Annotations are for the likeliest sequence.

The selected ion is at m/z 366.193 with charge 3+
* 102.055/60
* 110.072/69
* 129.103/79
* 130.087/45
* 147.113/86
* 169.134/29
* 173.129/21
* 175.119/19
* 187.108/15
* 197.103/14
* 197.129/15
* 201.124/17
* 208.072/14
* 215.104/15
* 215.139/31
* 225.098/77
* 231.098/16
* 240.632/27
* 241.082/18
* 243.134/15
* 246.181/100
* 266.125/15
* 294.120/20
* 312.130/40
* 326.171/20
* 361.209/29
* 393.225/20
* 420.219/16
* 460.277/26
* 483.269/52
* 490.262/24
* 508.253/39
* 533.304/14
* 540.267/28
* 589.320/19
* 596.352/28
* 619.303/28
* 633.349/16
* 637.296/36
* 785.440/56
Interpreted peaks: 147.113 y1 +K, 246.181 y2 +V, 361.209 y3 +D, 460.277 y4 +V, 589.320 y5 +E, 785.440 y7 +PV, 393.225 y7++, 312.130 b3 +SSH, 508.253 b5 +PV, 637.296 b6 +E, 129.103 y1-H2O, 130.087 y1-NH3, 294.120 b3-H2O, 169.134 internal PV-CO, 187.108 internal VD-CO, 197.103 internal SH-CO, 197.129 internal PV, 215.104 internal VD, 225.098 internal SH, 326.171 internal PVE, 540.267 internal PVEVD, 102.055 Imm-E, 110.072 Imm-H
Match: SSHPVEVDVK
Certainty: 0.99
Competing matches: nothing close
Share of listed intensity explained: 72%
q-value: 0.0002
Protein: Aminopeptidase (Tb11.02.1070, Q386F5)
Position in protein: 378-387
Protein's organism: Trypanosoma brucei
Neutral mass: 1095.557 Da

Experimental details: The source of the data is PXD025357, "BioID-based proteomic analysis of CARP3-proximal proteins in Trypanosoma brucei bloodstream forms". Taxonomy: Trypanosoma brucei. Recorded for this sample: material: cells; time: bloodstream form. Enzyme used for proteolysis: trypsin. For these measurements the instrument was Q Exactive. Fragment m/z values are singly charged equivalents where a charge could be assigned, and as recorded otherwise.